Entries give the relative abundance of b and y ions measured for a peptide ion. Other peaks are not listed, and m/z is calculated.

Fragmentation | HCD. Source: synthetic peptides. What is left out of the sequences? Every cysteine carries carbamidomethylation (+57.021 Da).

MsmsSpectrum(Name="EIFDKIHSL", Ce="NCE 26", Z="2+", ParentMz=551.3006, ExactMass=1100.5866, x=[110.071, 132.102, 219.134, 243.134, 299.190, 356.193, 356.703, 390.202, 430.237, 442.237, 469.277, 485.753, 486.779, 505.229, 597.372, 633.324, 712.399, 746.408, 859.467, 883.467, 970.499, 972.551], I=[4, 4, 37, 41, 2, 28, 3, 3, 61, 15, 10, 39, 21, 4, 20, 2, 33, 8, 100, 13, 2, 1], annotation=["immonium H", "y1", "y2", "b2", "y5²⁺", "y3", "y6²⁺", "b3", "y7²⁺", "b7²⁺", "y4", "b8²⁺", "y8²⁺", "b4", "y5", "b5", "y6", "b6", "y7", "b7", "b8", "y8"])

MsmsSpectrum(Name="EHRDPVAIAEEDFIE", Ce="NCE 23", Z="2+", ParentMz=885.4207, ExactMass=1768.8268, x=[148.060, 261.145, 267.109, 408.213, 423.210, 459.743, 495.262, 523.240, 538.237, 559.783, 624.304, 652.282, 681.818, 734.358, 755.352, 781.325, 805.395, 811.894, 820.899, 852.362, 918.479, 965.446, 989.516, 1036.483, 1118.559, 1232.604, 1247.601, 1362.628, 1503.733, 1509.697], I=[3, 11, 5, 5, 2, 2, 2, 2, 7, 4, 7, 4, 73, 13, 100, 4, 11, 82, 3, 12, 35, 4, 10, 4, 6, 3, 6, 8, 2, 5], annotation=["y1", "y2", "b2", "y3", "b3", "b8²⁺", "b9²⁺", "y4", "b4", "b10²⁺", "b11²⁺", "y5", "b12²⁺", "b6", "b13²⁺", "y6", "b7", "b14²⁺", "y14²⁺", "y7", "b8", "y8", "b9", "y9", "b10", "y11", "b11", "b12", "y13", "b13"])

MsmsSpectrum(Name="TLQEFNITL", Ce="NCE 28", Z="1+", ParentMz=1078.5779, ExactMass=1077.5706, x=[215.139, 233.150, 343.198, 346.234, 460.277, 472.240, 607.345, 619.309, 733.352, 736.388, 846.436, 864.446, 947.483], I=[13, 5, 25, 2, 2, 50, 5, 32, 55, 3, 100, 5, 16], annotation=["b2", "y2", "b3", "y3", "y4", "b4", "y5", "b5", "b6", "y6", "b7", "y7", "b8"])

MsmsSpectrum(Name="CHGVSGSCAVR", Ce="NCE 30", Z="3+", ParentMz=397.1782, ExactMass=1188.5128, x=[175.119, 253.131, 271.113, 274.187, 296.647, 298.097, 299.624, 345.224, 355.118, 454.187, 505.255, 541.219, 592.287, 598.240, 649.309, 685.272], I=[41, 15, 2, 44, 3, 40, 4, 100, 30, 29, 86, 11, 18, 23, 9, 8], annotation=["y1", "y4²⁺", "b5²⁺", "y2", "y5²⁺", "b2", "b6²⁺", "y3", "b3", "b4", "y4", "b5", "y5", "b6", "y6", "b7"])

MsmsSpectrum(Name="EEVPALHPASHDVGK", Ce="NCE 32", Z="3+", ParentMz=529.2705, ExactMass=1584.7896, x=[147.113, 204.134, 259.092, 303.203, 358.161, 405.709, 418.230, 474.238, 530.780, 555.289, 566.299, 614.825, 642.321, 664.359, 713.358, 810.410, 947.469, 1060.553, 1131.591], I=[3, 12, 33, 16, 1, 14, 4, 14, 6, 3, 12, 100, 7, 10, 5, 57, 7, 2, 1], annotation=["y1", "y2", "b2", "y3", "b3", "y8²⁺", "y4", "y9²⁺", "y10²⁺", "y5", "y11²⁺", "y12²⁺", "y6", "y13²⁺", "y7", "y8", "y9", "y10", "y11"])